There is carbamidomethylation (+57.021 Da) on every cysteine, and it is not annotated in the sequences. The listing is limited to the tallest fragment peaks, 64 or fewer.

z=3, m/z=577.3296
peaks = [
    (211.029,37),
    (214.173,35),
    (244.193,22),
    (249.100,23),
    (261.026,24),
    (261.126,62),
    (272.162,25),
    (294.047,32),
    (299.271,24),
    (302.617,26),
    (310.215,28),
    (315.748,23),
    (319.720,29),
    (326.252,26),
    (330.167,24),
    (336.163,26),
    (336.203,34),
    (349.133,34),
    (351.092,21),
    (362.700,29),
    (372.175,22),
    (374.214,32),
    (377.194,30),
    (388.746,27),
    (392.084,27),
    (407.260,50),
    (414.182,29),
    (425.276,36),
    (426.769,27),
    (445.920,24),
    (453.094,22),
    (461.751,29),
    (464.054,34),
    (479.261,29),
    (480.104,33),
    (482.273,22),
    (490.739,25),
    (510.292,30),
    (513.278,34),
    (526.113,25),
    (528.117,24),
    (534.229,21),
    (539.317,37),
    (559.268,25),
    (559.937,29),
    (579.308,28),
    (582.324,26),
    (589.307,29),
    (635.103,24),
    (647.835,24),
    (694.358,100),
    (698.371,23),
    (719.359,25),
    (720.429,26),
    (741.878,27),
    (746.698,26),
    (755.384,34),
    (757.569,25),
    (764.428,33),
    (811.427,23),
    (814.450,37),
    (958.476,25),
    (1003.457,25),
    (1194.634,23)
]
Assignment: IVIPLTNTDEVQFLK (confidence 60%)
Explained peaks:
y3 407.260
y12-NH3²⁺ 694.358

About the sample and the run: Sample species: Saccharomyces cerevisiae. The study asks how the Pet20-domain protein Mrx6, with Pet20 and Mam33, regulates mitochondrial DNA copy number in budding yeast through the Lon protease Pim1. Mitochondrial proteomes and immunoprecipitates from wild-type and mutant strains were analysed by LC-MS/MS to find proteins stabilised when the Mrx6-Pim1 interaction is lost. Recorded for this sample: material: mitochondria. The digesting enzyme was trypsin. Tandem mass spectra were obtained on impact II. The software merged each recognised isotope cluster into one peak at charge 1.